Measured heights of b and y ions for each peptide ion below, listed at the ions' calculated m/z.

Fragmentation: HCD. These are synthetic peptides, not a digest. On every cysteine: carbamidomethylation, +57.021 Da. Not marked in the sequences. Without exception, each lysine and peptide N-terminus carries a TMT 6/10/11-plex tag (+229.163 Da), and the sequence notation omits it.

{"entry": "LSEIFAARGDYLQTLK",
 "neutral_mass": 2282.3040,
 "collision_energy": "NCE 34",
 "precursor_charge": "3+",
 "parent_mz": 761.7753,
 "data": [[343.2543,0.286,"b1"],[376.2757,0.428,"y1"],[489.3598,0.143,"y2"],[559.3289,0.428,"b3"],[590.4075,0.286,"y3"],[645.3562,1.000,"b10 2+"],[718.4661,0.143,"y4"],[862.9985,0.143,"y13 2+"],[971.0358,0.286,"y15 2+"],[994.6135,0.143,"y6"]]}

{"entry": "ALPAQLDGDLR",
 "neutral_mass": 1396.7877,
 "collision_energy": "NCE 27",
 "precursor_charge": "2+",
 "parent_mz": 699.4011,
 "data": [[175.1190,0.070,"y1"],[288.2030,1.000,"y2"],[301.2073,0.150,"b1"],[414.2914,0.360,"b2"],[460.2514,0.310,"y4"],[549.3011,0.010,"y10 2+"],[575.2784,0.010,"y5"],[582.3813,0.030,"b4"],[688.3624,0.010,"y6"],[710.4398,0.050,"b5"],[823.5239,0.020,"b6"],[938.5508,0.180,"b7"],[984.5109,0.180,"y9"],[1097.5950,0.030,"y10"],[1110.5992,0.320,"b9"],[1223.6833,0.020,"b10"]]}

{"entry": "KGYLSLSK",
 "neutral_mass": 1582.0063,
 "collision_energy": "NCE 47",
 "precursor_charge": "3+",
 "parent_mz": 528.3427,
 "data": [[294.2177,0.140,"b1 2+"],[322.7284,0.400,"b2 2+"],[376.2757,0.710,"y1"],[404.2601,0.900,"b3 2+"],[460.8021,0.370,"b4 2+"],[463.3078,1.000,"y2"],[504.3181,0.660,"b5 2+"],[560.8602,0.050,"b6 2+"],[576.3918,0.310,"y3"],[587.4281,0.170,"b1"],[604.3762,0.060,"b7 2+"],[644.4496,0.150,"b2"],[663.4238,0.620,"y4"],[776.5079,0.200,"y5"],[807.5129,0.220,"b3"],[920.5970,0.110,"b4"],[939.5712,0.060,"y6"],[996.5927,0.130,"y7"],[1007.6290,0.120,"b5"]]}